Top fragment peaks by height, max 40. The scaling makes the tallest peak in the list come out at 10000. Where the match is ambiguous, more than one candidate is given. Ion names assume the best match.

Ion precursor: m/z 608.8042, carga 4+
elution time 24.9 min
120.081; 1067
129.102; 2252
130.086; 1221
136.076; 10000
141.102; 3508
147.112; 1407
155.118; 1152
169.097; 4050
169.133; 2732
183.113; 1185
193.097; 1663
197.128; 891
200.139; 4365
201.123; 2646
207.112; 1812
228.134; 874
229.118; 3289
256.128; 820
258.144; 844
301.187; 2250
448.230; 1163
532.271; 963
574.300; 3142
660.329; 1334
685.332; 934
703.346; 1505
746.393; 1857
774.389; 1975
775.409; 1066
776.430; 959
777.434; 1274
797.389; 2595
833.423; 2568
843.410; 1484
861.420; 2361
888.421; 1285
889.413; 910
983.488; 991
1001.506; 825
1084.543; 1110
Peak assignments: 147.112: y1 | 532.271: y4 | 660.329: y5 | 797.389: y6 | 983.488: y8 | 1084.543: y9 | 448.230: b4 | 703.346: b7 | 774.389: b8 | 861.420: b9 | 129.102: y1-H2O | 130.086: y1-NH3 | 258.144: y2-NH3 | 843.410: b9-H2O | 207.112: a2 | 746.393: a8 | 833.423: a9 | 141.102: int. PA-CO | 169.097: int. PA | 228.134: int. AVG | 256.128: int. PAS | 136.076: Y immonium
What it could be:
1) YAGRPASASPAVGYTSVHQEQQK (very likely, 90%)
Precursor error: -0.1 ppm
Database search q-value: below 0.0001
Protein match: 2-oxoglutarate dehydrogenase E1 component (sucA, B4ESQ9)

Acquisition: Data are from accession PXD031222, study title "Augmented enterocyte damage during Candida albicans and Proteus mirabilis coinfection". The study's record names Candida albicans and Proteus mirabilis HI4320. Conditions of this sample: strain: HI4320; medium: KBM cell culture medium; treatment: none (unconditioned medium); time: 5 h. Protease used: trypsin. MS used: Q Exactive HF.